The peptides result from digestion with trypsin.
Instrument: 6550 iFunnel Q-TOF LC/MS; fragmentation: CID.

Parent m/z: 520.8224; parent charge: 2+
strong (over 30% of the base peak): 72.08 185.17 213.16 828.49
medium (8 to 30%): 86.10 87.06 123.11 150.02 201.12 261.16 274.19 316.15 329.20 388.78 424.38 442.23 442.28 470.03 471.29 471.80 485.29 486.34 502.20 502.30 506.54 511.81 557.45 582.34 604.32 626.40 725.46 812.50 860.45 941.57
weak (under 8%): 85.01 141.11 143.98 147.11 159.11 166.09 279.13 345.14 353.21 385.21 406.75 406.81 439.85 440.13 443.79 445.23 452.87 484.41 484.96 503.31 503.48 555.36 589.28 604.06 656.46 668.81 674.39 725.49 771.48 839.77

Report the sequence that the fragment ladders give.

Precursor neutral mass is 1039.630 Da (m/z 520.8224, charge state 2+).

From the C-terminus, the y series, with water plus one proton (19.018) as its origin:
y2 274.19: +255.17 = a mass that would fit R + V
y4 486.34: +212.15 = a mass that would fit L/I + V
y? 771.48: +285.14 = a mass that would fit E + R, or V + W
y? 828.49: +57.01 = G
y? 941.57: +113.08 = L/I
Beyond the last y ion, up to the whole peptide (MH+): 99.07 = V

b ions, from the N-terminus, starting at a proton (1.007):
b2 213.16: +212.15 = a mass that would fit L/I + V
b4 385.21: +172.05 = a mass that would fit D + G
b5 442.23: +57.02 = G

From b 385.21, y 771.48 and the neutral mass: 115.05 = D
From b 442.23, y 486.34 and the neutral mass: 113.07 = L/I

Putting the steps together: VLGDGL[gap 212.15][gap 255.17]. This is not a full sequence. I and L are not distinguished.

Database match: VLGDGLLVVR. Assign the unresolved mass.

LV weighs 212.152, for the gap of 212.15.
VR weighs 255.170, for the gap of 255.17.
The peptide's calculated mass is 1039.639 Da.

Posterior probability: 0.90
Assigned peaks: 274.19 y2 +VR; 486.34 y4 +LV; 771.48 y7 +DGL; 828.49 y8 +G; 941.57 y9 +L; 471.29 y9++; 213.16 b2 +VL; 385.21 b4 +GD; 442.23 b5 +G; 185.17 a2; 511.81 p-H2O++; 72.08 imm V; 86.10 imm L/I